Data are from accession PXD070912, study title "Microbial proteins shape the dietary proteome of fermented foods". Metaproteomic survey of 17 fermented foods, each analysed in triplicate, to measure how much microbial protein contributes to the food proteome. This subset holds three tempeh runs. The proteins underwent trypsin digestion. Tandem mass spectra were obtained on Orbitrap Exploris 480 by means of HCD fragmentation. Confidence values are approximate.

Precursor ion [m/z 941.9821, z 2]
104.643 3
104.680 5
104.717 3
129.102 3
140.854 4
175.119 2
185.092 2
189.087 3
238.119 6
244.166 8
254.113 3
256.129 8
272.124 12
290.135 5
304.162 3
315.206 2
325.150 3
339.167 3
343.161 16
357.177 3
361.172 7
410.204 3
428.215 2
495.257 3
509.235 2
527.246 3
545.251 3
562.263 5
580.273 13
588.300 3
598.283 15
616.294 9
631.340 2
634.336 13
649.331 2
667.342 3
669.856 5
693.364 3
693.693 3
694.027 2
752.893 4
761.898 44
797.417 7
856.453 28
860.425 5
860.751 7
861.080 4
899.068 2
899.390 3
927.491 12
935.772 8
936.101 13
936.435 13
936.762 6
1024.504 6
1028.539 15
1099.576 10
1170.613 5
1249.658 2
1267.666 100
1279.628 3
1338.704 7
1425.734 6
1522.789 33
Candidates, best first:
1. TSTAPSAPAATAPQSTQAPK 99%
Mass error: +3.4 ppm
Matched intensity: 74%
Neutral mass: 1881.950 Da
Annotation:
244.166  y2
315.206  y3
631.340  y6
856.453  y8
927.491  y9
1028.539  y10
1099.576  y11
1170.613  y12
1267.666  y13
634.336  y13++
1338.704  y14
669.856  y14++
1425.734  y15
1522.789  y16
761.898  y16++
797.417  y17++
189.087  b2
290.135  b3
361.172  b4
616.294  b7
129.102  y1-H2O
1249.658  y13-H2O
752.893  y16-H2O++
272.124  b3-H2O
343.161  b4-H2O
527.246  b6-H2O
598.283  b7-H2O
588.300  a7
185.092  internal PS
238.119  internal APS-H2O
256.129  internal APS
357.177  internal STAP
495.257  internal PSAPAA